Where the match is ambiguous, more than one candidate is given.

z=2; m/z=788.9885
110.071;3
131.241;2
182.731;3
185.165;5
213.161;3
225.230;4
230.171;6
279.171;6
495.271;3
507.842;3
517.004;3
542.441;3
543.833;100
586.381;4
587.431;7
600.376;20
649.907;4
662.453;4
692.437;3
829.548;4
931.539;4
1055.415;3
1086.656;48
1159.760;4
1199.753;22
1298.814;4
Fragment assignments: 279.171 = y(2) | 587.431 = b(1) | 829.548 = b(3) | 1086.656 = b(6) | 543.833 = b(6) 2+ | 1199.753 = b(7) | 600.376 = b(7) 2+ | 1298.814 = b(8) | 649.907 = b(8) 2+ | 185.165 = internal LV-CO | 213.161 = internal LV | 230.171 = cleaved tag
Match: (+229.16)-K(+229.16)LEAADLVIF (confidence 98%)
Theoretical neutral mass: 1575.9642 Da | Share of listed intensity explained: 83% | Cleavages seen: 5 of 9 | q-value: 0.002 | Neutral mass: 1575.962 Da | Stretches of unproven order: L2-E3, A4-D6, I9-F10

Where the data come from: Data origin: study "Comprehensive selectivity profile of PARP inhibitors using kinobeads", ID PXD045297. Source species: Homo sapiens. Kinobeads competition pull-down with PARP inhibitors (olaparib, talazoparib, niraparib) in a lysate mix of human cell lines and placenta, in a 9-point dose-response with TMT quantification. The aim is to find kinase off-targets of each inhibitor. The proteins had been digested by trypsin.